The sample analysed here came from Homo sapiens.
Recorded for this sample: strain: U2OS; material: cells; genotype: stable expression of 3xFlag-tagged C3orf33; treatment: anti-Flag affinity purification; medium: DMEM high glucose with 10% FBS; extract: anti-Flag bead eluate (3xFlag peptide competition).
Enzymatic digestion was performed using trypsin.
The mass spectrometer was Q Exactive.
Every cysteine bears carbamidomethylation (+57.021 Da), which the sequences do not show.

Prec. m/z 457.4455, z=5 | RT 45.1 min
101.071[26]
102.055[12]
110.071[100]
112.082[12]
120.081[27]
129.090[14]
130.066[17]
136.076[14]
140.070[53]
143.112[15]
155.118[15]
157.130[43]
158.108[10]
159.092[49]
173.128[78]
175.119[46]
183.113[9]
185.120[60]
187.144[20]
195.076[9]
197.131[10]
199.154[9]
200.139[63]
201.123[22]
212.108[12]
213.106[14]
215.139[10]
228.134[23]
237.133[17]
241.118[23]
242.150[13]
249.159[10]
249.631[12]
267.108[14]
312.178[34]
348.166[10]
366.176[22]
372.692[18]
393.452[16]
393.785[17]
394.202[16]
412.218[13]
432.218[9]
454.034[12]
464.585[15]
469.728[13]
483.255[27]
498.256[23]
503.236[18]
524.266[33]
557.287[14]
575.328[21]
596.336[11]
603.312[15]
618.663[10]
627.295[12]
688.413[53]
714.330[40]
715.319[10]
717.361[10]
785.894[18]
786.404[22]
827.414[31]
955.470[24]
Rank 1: QTSLALVHEVHIQLSEWHR 99%
Mods: none
Chemical formula: C102H159N31O29
Calculated mass: 2282.1920 Da
Mass error: -0.4 ppm
Explained intensity: 55%
Bonds covered: 12 of 18
Protein match: Focadhesin (FOCAD, Q5VW36)
Position in protein: 867-885
Precursor neutral mass: 2282.191 Da
Order taken from the database: Q1-L4, A5-L6, E9-V10, H11-I12
Annotated peaks: 101.071 [a1], 102.055 [Imm-E], 110.071 [Imm-H], 159.092 [Imm-W], 173.128 [int SL-28], 175.119 [y1], 183.113 [int SL-18], 201.123 [int SL], 237.133 [int VH], 241.118 [y3-17(2+)], 242.150 [int IQ], 249.631 [y3(2+)], 267.108 [int HE], 312.178 [y2], 348.166 [int VHE-18], 366.176 [int VHE], 412.218 [b4-18], 454.034 [prec-17(5+)], 469.728 [y7-17(2+)], 483.255 [b5-18], 498.256 [y3], 503.236 [int HEVH], 524.266 [y12(3+)], 557.287 [y13(3+)], 596.336 [b6-18], 603.312 [y9(2+)], 618.663 [y15(3+)], 627.295 [y4], 714.330 [y5], 717.361 [y11(2+)], 785.894 [y12(2+)], 827.414 [y6], 955.470 [y7]